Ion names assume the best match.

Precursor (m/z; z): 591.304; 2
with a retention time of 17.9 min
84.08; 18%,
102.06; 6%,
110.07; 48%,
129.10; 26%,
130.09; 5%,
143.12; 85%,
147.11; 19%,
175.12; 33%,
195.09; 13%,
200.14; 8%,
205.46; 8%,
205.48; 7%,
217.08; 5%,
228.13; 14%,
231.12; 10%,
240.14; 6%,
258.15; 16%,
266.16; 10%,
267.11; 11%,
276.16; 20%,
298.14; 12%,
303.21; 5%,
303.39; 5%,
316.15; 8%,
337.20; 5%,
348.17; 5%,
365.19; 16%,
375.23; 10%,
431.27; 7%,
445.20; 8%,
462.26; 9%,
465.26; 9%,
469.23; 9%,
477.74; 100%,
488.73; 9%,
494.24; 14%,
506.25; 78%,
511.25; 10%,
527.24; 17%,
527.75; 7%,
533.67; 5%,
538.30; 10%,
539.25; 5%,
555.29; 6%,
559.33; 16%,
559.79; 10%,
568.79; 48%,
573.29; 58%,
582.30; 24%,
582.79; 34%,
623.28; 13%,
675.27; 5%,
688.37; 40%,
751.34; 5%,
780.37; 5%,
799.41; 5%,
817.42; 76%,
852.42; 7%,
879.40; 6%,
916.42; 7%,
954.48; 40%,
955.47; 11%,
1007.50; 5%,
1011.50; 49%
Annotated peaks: 175.12 -> y1+, 303.21 -> y2+, 431.27 -> y3+, 559.33 -> y4+, 688.37 -> y5+, 817.42 -> y6+, 954.48 -> y7+, 477.74 -> y7++, 1011.50 -> y8+, 506.25 -> y8++, 228.13 -> b2+, 365.19 -> b3+, 494.24 -> b4+, 623.28 -> b5+, 751.34 -> b6+, 879.40 -> b7+, 1007.50 -> b8+, 799.41 -> y6-H2O+, 469.23 -> y7-NH3++, 143.12 -> a1+, 200.14 -> a2+, 337.20 -> a3+, 582.30 -> p-H2O++, 582.79 -> p-NH3++, 195.09 -> internal GH, 267.11 -> internal HE, 84.08 -> imm(K-NH3), 102.06 -> imm(E), 110.07 -> imm(H)
Suggested sequence: [+57.0215]-LGHEEQQKR [0.85]; none of these [0.15]
Mods: carbamidomethylation on the N-terminus
Elemental formula: C48H80N18O17
Calculated monoisotopic mass: 1180.5949 Da
Bond coverage: 8 of 8
Protein match: Reticulocalbin-2 (RCN2, Q14257)
Residues: 57-65
Precursor neutral mass: 1180.593 Da

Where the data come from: The sample under study is from Homo sapiens. The sample: material: anti-Flag immunoprecipitate from whole-cell lysate; extract: Flag affinity pull-down, SDS-PAGE gel bands. enzyme=trypsin. Run on Q Exactive HF, fragmented with HCD.